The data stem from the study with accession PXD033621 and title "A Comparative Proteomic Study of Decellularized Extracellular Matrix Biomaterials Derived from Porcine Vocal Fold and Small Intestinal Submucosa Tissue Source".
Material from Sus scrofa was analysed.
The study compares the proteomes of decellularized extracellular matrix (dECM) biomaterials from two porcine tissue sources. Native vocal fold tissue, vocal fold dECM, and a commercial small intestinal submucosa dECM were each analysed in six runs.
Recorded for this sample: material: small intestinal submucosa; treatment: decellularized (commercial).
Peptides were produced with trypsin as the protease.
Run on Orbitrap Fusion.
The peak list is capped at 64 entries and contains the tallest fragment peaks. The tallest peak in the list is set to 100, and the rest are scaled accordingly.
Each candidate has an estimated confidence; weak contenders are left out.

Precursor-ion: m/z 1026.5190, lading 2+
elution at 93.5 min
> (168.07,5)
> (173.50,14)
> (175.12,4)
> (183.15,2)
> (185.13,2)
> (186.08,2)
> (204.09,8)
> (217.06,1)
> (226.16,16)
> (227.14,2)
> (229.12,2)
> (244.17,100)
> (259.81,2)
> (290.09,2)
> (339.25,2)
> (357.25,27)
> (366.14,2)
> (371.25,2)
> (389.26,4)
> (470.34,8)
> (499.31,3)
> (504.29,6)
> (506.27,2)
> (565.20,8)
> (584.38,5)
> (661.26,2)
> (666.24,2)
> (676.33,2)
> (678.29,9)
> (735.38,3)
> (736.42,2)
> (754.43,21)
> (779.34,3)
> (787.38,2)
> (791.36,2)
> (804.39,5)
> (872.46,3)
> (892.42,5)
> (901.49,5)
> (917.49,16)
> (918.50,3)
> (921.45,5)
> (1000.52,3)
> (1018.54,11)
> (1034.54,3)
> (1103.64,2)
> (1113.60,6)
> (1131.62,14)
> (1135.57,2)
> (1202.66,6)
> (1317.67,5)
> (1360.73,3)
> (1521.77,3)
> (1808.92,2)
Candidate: KFLDGNELTLADC[Trioxidation]NLLPK, probability 90%
Molecular formula: C89H146N22O31S | Precursor mass error: -0.5 ppm | Bond coverage: 12 of 17 | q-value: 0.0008 | Order not fixed by the main ion series: K1-L3, G5-E7, P17-K18
Fragment ions:
> (168.07,5) "unknown"
> (173.50,14) "unknown"
> (175.12,4) "unknown"
> (183.15,2) "unknown"
> (185.13,2) "internal LA"
> (186.08,2) "unknown"
> (204.09,8) "unknown"
> (217.06,1) "unknown"
> (226.16,16) "y2-H2O"
> (227.14,2) "y2-NH3"
> (229.12,2) "internal LD"
> (244.17,100) "y2"
> (259.81,2) "unknown"
> (290.09,2) "unknown"
> (339.25,2) "y3-H2O"
> (357.25,27) "y3"
> (366.14,2) "unknown"
> (371.25,2) "b3-H2O"
> (389.26,4) "b3"
> (470.34,8) "y4"
> (499.31,3) "unknown"
> (504.29,6) "b4"
> (506.27,2) "unknown"
> (565.20,8) "unknown"
> (584.38,5) "y5"
> (661.26,2) "unknown"
> (666.24,2) "unknown"
> (676.33,2) "unknown"
> (678.29,9) "unknown"
> (735.38,3) "y6"
> (736.42,2) "unknown"
> (754.43,21) "unknown"
> (779.34,3) "unknown"
> (787.38,2) "b7-NH3"
> (791.36,2) "unknown"
> (804.39,5) "b7"
> (872.46,3) "unknown"
> (892.42,5) "unknown"
> (901.49,5) "unknown"
> (917.49,16) "b8"
> (918.50,3) "unknown"
> (921.45,5) "y8"
> (1000.52,3) "b9-H2O"
> (1018.54,11) "b9"
> (1034.54,3) "y9"
> (1103.64,2) "unknown"
> (1113.60,6) "b10-H2O"
> (1131.62,14) "b10"
> (1135.57,2) "y10"
> (1202.66,6) "b11"
> (1317.67,5) "b12"
> (1360.73,3) "unknown"
> (1521.77,3) "unknown"
> (1808.92,2) "b16"